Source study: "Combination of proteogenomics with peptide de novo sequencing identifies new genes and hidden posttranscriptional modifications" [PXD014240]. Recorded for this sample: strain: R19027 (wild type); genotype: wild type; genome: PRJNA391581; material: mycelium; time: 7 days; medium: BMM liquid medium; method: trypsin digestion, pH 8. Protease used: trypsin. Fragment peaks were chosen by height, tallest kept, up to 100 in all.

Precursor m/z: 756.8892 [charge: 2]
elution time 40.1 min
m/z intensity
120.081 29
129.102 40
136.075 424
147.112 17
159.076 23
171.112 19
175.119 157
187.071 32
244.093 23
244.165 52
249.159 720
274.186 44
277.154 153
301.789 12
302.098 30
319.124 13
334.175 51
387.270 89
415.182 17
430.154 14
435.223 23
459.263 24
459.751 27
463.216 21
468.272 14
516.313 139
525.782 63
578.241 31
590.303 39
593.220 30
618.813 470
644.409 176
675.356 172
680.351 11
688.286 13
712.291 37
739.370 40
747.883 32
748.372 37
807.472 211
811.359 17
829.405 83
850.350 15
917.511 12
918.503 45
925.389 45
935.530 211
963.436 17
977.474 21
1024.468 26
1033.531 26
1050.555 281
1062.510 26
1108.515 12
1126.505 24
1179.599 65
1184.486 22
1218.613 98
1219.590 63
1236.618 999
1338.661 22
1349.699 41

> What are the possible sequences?
YIGEDQYKELVR
Confidence: 0.99
Runners-up: none in contention

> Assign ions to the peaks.
136.075 immonium Y, 159.076 int GE-CO, 171.112 int IG, 175.119 y1, 187.071 int GE, 244.093 int DQ, 249.159 a2, 274.186 y2, 277.154 b2, 302.098 int GED, 334.175 b3, 387.270 y3, 415.182 int IGED, 430.154 int GEDQ, 435.223 a4, 459.263 y7-H2O(2+), 459.751 y7-NH3(2+), 463.216 b4, 468.272 y7(2+), 516.313 y4, 525.782 y8(2+), 578.241 b5, 590.303 y9(2+), 618.813 y10(2+), 644.409 y5, 675.356 y11(2+), 688.286 b6-H2O, 747.883 p-H2O(2+), 748.372 p-NH3(2+), 807.472 y6, 917.511 y7-H2O, 918.503 y7-NH3, 935.530 y7, 1033.531 y8-NH3, 1050.555 y8, 1126.505 b9, 1179.599 y9, 1218.613 y10-H2O, 1219.590 y10-NH3, 1236.618 y10, 1338.661 b11, 1349.699 y11

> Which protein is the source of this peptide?
Phosphomannomutase (SMACR_00611, A0A8S8ZKK7), residues 103 to 114.

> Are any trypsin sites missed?
1, C-terminal to K8.

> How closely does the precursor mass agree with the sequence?
Since the calculated m/z is 756.8883, the error works out to +1.2 ppm.

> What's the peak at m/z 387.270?
What appears at m/z 387.270 is y3, namely the last 3 residues (LVR), charge 1+.